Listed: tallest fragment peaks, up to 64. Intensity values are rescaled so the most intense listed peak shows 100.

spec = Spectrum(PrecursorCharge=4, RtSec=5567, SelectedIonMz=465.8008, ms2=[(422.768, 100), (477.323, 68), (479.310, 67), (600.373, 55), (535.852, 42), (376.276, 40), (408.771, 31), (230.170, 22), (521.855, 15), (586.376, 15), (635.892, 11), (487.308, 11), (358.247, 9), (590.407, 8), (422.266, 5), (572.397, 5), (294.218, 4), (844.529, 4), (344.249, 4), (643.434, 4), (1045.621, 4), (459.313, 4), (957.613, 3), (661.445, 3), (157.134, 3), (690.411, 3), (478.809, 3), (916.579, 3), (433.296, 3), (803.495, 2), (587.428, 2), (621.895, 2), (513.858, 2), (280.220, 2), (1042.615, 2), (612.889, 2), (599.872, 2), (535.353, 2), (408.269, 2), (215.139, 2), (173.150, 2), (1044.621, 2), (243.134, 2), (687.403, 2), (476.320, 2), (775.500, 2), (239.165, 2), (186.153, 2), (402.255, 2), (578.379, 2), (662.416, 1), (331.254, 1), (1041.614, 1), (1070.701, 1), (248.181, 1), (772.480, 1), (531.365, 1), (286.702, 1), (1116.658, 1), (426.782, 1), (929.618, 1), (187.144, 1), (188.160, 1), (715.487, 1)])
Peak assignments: 376.276 [y1], 477.323 [y2], 239.165 [y2++], 590.407 [y3], 661.445 [y4], 587.428 [b1], 294.218 [b1++], 715.487 [b2], 358.247 [b2++], 844.529 [b3], 422.768 [b3++], 957.613 [b4], 479.310 [b4++], 1070.701 [b5], 535.852 [b5++], 600.373 [b6++], 635.892 [b7++], 459.313 [y2-H2O], 572.397 [y3-H2O], 286.702 [y3-H2O++], 643.434 [y4-H2O], 772.480 [y5-H2O], 929.618 [a4], 187.144 [internal LT-CO], 215.139 [internal LT], 243.134 [internal EL], 230.170 [tag ion]
Suggested sequence: [TMT6plex]-K[TMT6plex]QELLEALTK[TMT6plex]
Confidence: near certain
PTMs: a TMT 6/10/11-plex tag on the N-terminus, a TMT 6/10/11-plex tag on K1 and a TMT 6/10/11-plex tag on K10 | Error: +2.2 ppm | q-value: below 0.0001 | Source protein: X-ray repair cross-complementing protein 6 (XRCC6, P12956) | Protein's organism: Homo sapiens | Measured neutral mass: 1859.174 Da | Order not shown by the fragments: none

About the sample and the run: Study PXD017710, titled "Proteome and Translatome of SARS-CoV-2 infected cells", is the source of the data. Taxonomy: Homo sapiens. Recorded for this sample: run type: fraction series; material: cells; fraction: 7. The proteins were cleaved with trypsin. Instrument: Q Exactive HF, HCD.